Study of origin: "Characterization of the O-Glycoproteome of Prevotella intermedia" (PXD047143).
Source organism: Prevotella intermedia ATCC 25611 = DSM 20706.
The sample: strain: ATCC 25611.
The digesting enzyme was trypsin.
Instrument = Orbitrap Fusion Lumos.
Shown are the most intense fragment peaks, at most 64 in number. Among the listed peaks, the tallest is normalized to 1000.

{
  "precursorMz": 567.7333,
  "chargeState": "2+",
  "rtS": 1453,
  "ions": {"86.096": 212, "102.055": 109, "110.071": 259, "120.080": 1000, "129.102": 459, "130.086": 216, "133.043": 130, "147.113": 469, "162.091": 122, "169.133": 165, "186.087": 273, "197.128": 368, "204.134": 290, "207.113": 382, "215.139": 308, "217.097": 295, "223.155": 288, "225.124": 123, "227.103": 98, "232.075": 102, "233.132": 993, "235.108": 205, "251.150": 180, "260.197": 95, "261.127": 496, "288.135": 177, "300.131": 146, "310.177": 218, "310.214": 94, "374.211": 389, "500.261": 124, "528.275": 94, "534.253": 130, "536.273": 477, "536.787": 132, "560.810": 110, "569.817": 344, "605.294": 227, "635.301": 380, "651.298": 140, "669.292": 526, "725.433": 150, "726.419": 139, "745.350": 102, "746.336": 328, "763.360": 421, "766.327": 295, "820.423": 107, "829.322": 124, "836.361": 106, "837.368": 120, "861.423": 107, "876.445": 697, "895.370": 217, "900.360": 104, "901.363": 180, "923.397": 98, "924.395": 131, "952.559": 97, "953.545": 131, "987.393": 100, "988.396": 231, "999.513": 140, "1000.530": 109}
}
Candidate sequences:
1) FSAC(cam)PM(ox)YDK | near certain, 99%
PTMs: carbamidomethylation on C4 and oxidation on M6 | Calculated monoisotopic mass: 1133.4522 Da | Precursor mass error: -0.1 ppm | Cleavages seen: 5 of 8 | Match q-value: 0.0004 | Order taken from the database: P5-D8
Peak identities:
- 147.11: y1
- 669.29: y5
- 829.32: y6
- 900.36: y7
- 987.39: y8
- 235.11: b2
- 129.10: y1-H2O
- 130.09: y1-NH3
- 605.29: y5-CH4SO
- 836.36: y7-CH4SO
- 923.40: y8-CH4SO
- 217.10: b2-H2O
- 288.14: b3-H2O
- 207.11: a2
- 120.08: Imm-F
- 133.04: Imm-C(cam)